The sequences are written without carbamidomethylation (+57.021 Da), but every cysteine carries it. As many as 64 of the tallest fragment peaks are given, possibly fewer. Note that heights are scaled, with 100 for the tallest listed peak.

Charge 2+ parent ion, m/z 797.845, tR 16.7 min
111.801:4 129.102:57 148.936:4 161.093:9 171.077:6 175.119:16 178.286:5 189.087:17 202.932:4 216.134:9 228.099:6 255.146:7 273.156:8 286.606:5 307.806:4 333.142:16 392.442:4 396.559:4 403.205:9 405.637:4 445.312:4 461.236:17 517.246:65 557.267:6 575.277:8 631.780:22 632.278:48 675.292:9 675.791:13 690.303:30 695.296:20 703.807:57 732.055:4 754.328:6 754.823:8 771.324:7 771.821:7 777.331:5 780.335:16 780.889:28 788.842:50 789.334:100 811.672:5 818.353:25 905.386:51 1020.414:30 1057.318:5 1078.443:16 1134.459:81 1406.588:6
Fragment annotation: 175.119 is y1, 403.205 is y3, 517.246 is y4, 632.278 is y5, 818.353 is y6, 905.386 is y7, 1020.414 is y8, 1134.459 is y9, 631.780 is y10^2, 675.292 is y11^2, 1406.588 is y12, 703.807 is y12^2, 754.328 is y13^2, 189.087 is b2, 333.142 is b4, 461.236 is b5, 575.277 is b6, 690.303 is b7, 777.331 is b8, 1078.443 is b10, 695.296 is y12-17^2, 171.077 is b2-18, 228.099 is b3-18, 557.267 is b6-18, 161.093 is a2, 788.842 is prec-18^2, 789.334 is prec-17^2, 216.134 is internal SK, 255.146 is internal GSK-18, 273.156 is internal GSK, 675.791 is y11^2 iso1
Call: STGSKNDSWDNNNR (0.99)
Modified residues: none
Elemental formula: C62H95N23O27
Share of listed intensity explained: 81%
Protein match: Trinucleotide repeat-containing gene 6B protein (TNRC6B, Q9UPQ9)
Position in protein: 465-478
Protein's organism: Homo sapiens
Residues whose order the peaks leave open: none

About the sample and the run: The sample was obtained from Homo sapiens. The sample: strain: HEK293T; medium: DMEM with 10% fetal calf serum and 2 mM glutamine; method: Q Exactive, HCD, label-free. Enzyme: trypsin. Fragment ions were generated by HCD.